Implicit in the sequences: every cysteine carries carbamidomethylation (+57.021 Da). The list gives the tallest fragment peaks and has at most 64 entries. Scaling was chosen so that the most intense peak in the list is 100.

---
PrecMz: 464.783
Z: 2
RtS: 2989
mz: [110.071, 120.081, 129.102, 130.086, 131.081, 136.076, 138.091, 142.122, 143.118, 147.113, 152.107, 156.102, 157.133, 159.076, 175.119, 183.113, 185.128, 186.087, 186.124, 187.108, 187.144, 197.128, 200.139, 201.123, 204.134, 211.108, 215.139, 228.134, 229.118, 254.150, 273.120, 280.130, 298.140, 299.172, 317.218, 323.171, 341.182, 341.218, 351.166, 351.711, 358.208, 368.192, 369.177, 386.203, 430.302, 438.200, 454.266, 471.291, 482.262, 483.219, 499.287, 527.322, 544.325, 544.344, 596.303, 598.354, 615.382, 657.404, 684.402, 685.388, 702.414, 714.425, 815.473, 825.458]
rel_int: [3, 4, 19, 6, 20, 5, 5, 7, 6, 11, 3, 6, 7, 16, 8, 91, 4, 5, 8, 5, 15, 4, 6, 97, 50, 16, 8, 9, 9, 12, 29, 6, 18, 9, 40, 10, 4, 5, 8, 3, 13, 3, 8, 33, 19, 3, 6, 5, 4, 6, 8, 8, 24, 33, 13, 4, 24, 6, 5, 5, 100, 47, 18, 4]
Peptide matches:
1) LTGIGAQIR, probability 90%
Formula: C40H73N13O12
Monoisotopic mass: 927.5502 Da
Intensity explained: 14%
Backbone bonds with an ion: 5 of 8
Residues whose order the peaks leave open: G5-I8
Fragment annotation: 714.425: y7; 544.325: y5; 815.473: y8; 187.144: a2; 254.150: b3-H2O; 215.139: b2; 175.119: y1; 657.404: y6; 197.128: b2-H2O
Likely also present: EVSANLLGK (2+, m/z 465.77): 147.113: y1; 204.134: y2; 229.118: b2; 317.218: y3; 430.302: y4; 544.344: y5; 615.382: y6; 702.414: y7

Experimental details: Proteins were proteolysed with trypsin. Measured on Orbitrap Exploris 480 (HCD).